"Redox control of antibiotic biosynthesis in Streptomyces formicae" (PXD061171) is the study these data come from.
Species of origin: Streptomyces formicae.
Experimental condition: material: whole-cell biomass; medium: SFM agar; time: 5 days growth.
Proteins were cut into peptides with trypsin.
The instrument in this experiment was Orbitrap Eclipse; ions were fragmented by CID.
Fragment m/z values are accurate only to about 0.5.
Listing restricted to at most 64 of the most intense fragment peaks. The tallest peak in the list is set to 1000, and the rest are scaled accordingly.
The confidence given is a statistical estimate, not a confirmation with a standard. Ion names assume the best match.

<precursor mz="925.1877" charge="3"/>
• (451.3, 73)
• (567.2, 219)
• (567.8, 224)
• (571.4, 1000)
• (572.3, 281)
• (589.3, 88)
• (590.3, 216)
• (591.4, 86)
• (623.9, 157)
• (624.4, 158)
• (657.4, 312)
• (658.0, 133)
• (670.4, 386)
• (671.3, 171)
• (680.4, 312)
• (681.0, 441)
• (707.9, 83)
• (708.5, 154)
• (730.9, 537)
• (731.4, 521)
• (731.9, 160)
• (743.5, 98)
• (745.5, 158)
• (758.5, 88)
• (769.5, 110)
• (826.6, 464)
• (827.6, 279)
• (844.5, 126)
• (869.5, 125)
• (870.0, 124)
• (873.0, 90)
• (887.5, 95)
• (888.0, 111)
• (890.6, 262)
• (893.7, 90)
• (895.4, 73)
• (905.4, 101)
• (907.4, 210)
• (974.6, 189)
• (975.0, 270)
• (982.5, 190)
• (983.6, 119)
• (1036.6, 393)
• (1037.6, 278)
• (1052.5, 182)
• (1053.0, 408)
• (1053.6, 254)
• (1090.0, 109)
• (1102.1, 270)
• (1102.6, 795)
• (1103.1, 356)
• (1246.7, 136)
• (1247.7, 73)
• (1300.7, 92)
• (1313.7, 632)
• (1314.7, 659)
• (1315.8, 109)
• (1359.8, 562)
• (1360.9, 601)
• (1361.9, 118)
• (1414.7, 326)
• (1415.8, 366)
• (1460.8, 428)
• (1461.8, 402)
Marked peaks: 571.4 y5; 670.4 y6 +V; 769.5 y7 +V; 826.6 y8 +G; 982.5 y10 +GV; 1313.7 y13 +PSF; 657.4 y13++; 1414.7 y14 +T; 707.9 y14++; 869.5 y17++ +PLI; 590.3 b3 +[TMTpro]-ATL; 758.5 b5 +PA; 1036.6 b7 +YD; 1246.7 b9 +PL; 1359.8 b10 +I; 1460.8 b11 +T; 974.6 b16++; 1053.0 b18++ +GV; 1102.6 b19++ +V; 572.3 y5 isotope; 591.4 b3 isotope; 671.3 y6 isotope; 827.6 y8 isotope; 983.6 y10 isotope; 1037.6 b7 isotope; 1247.7 b9 isotope; 1360.9 b10 isotope; 1461.8 b11 isotope
Leading candidate: [TMTpro]-ATLPAYDPLITPSFGVGVVPEAVR
Estimated confidence: 0.90
Molecular formula: C123[13C]7H206N28[15N]2O36
Monoisotopic mass: 2772.5387 Da
Share of listed intensity explained: 55%
Bond coverage: 11 of 23
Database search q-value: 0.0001
Protein: Putative aminoglycoside acetyltransferase (KY5_1848, A0A291Q5T8)
Position in protein: 94-117
Protein's organism: Streptomyces formicae
Order not fixed by the main ion series: A1-L3, P4-A5, Y6-D7, P8-L9, P12-F14, G15-V16, P20-R24